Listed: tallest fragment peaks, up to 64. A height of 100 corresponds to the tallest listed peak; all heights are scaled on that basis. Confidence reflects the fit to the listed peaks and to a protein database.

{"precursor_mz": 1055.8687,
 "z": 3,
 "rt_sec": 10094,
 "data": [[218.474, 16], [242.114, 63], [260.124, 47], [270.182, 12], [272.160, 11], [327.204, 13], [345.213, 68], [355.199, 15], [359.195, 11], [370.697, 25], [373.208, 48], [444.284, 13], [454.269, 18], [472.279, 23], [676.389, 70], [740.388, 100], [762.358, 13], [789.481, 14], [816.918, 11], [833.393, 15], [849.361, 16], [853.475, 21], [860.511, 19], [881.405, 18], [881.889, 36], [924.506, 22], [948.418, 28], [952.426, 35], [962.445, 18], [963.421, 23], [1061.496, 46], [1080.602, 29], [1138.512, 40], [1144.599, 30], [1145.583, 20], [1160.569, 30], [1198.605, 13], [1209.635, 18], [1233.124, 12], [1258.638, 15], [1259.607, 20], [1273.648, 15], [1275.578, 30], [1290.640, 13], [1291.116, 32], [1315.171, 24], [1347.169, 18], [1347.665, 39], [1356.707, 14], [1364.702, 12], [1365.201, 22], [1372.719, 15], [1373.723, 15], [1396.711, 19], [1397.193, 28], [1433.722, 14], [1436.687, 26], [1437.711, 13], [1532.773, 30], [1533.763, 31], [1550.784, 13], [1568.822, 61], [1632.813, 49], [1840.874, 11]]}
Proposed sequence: TTGIVLDAGDGVTHN[Ammonia-loss]VPVYEGYALPHAIM[Oxidation]R
Probability correct: 0.30
Other possibilities: TTGIVLDAGDGVTHN[Ammonia-loss]VPVYEGYALP[Oxidation]HAIMR - 0.05
The peaks do not settle the modification site.
Peaks accounted for for the leading candidate: 740.388 (y6+), 676.389 (y6-CH4SO+), 345.213 (a4+), 242.114 (b3-H2O+), 1568.822 (y14-CH4SO+), 1632.813 (y14+), 373.208 (b4+), 260.124 (b3+), 1347.665 (y25++), 1291.116 (y24++), 1533.763 (b16+), 1144.599 (y10+), 1160.569 (y21-H2O++), 1532.773 (y29++), 1080.602 (y10-CH4SO+), 1397.193 (y26++), 1436.687 (y12+), 370.697 (y6++), 472.279 (b5+), 924.506 (y8+), 1365.201 (y26-CH4SO++), 853.475 (y7+), 860.511 (y8-CH4SO+), 454.269 (b5-H2O+), 1209.635 (y11-CH4SO+), 1273.648 (y11+), 355.199 (b4-H2O+), 789.481 (y7-CH4SO+), 444.284 (a5+), 270.182 (GIV internal), 816.918 (y14++), 272.160 (TGI internal)

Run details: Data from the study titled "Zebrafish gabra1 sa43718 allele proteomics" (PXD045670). The sample was taken from Danio rerio. Recorded for this sample: material: whole brain homogenate. The sample was digested using trypsin. Mass spectrometer: Q Exactive.